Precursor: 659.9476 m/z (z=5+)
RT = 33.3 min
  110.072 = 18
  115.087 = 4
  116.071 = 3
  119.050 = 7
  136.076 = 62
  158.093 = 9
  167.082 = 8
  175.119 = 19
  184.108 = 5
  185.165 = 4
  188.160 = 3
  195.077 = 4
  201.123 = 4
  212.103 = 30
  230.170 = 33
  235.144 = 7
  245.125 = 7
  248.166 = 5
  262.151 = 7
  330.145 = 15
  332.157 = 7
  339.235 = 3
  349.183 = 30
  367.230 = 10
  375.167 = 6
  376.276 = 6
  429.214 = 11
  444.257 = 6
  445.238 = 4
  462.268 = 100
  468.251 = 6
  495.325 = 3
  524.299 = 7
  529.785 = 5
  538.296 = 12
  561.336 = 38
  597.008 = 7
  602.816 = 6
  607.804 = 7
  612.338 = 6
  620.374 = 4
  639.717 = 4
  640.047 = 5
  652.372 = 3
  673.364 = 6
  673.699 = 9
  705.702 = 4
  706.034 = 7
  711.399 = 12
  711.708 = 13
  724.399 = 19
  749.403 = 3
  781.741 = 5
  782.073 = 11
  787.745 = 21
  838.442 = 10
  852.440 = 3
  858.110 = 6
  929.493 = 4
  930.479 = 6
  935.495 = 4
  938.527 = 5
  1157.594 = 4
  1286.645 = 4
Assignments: Imm-H at 110.072 | Imm-Y at 136.076 | y(1)-NH3 at 158.093 | y(1) at 175.119 | PN-CO internal at 184.108 | LS internal at 201.123 | PN internal at 212.103 | intact tag at 230.170 | y(2)-NH3 at 245.125 | b(2)^2 at 248.166 | y(2) at 262.151 | y(3)-NH3 at 332.157 | y(3) at 349.183 | PNY internal at 375.167 | y(4)-H2O at 444.257 | y(4)-NH3 at 445.238 | y(4) at 462.268 | y(8)^2 at 468.251 | b(2) at 495.325 | b(7)-NH3^2 at 529.785 | b(7)^2 at 538.296 | y(5) at 561.336 | b(11)^3 at 597.008 | b(8)^2 at 602.816 | b(14)^3 at 673.364 | b(14)^3 isotope at 673.699 | b(4) at 711.399 | b(15)^3 at 711.708 | y(6) at 724.399 | b(16)^3 at 749.403 | b(17)^3 at 787.745 | y(7) at 838.442 | b(19)^3 at 858.110 | y(8) at 935.495 | b(6) at 938.527
Likeliest peptide: HK(tmt)TDLNHENLK(tmt)GGDDLDPNYVLSSR
Match probability: 99%
Mods: a TMT 6/10/11-plex tag on K2 and a TMT 6/10/11-plex tag on K11
Explained intensity: 76%
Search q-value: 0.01
Species: Mus musculus
Order not shown by the fragments: H1-K2, T3-D4, L5-N6, N9-K11, G12-D14

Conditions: Origin (species): Mus musculus. Conditions of this sample: strain: C57BL/6 background; material: tibialis anterior muscle; health: mixed: healthy and Duchenne muscular dystrophy models; time: 16 weeks of age; multiplexed genotypes: wild type, mdx, mdx52 (3 mice each); fraction: IEF fraction 64. Protein cleavage by trypsin. For these measurements the instrument was Q Exactive and fragmentation was done by HCD.